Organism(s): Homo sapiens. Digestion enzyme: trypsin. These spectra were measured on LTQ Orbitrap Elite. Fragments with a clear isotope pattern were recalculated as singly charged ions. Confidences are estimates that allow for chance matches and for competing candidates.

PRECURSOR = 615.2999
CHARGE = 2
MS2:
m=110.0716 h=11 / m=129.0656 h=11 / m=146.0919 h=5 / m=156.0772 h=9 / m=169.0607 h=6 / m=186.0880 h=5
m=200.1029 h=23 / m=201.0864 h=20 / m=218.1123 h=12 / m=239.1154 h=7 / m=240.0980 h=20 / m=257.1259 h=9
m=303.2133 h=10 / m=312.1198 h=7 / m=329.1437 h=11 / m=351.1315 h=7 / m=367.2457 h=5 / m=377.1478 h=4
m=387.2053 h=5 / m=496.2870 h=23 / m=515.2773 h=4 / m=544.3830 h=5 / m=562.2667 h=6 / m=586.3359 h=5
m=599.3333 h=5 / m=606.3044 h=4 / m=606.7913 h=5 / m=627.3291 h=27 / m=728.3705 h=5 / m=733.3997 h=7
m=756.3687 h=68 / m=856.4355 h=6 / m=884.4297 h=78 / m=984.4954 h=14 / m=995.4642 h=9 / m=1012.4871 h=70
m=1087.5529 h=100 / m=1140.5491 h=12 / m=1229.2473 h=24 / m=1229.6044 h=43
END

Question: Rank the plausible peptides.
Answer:
* RPLEMEQQQA	99%

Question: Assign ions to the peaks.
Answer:
218.1123 → y2
367.2457 → b3
496.2870 → b4
627.3291 → b5
756.3687 → b6
884.4297 → b7
1012.4871 → b8
1140.5491 → b9
200.1029 → y2-H2O
201.0864 → y2-NH3
329.1437 → y3-NH3
995.4642 → b8-NH3
562.2667 → b9-NH3²⁺
599.3333 → a5
728.3705 → a6
856.4355 → a7
984.4954 → a8
606.7913 → precursor-NH3²⁺
257.1259 → int(QQ)

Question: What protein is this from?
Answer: Heterogeneous nuclear ribonucleoprotein U-like protein 1 (HNRNPUL1, Q9BUJ2), residues 127 to 136.

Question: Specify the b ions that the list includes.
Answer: b3, b4, b5, b6, b7, b8 and b9.

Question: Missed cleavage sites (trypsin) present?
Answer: It has none.

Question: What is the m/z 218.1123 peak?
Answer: The ion at m/z 218.1123 is y2, corresponding to the last 2 residues (QA), charge 1+.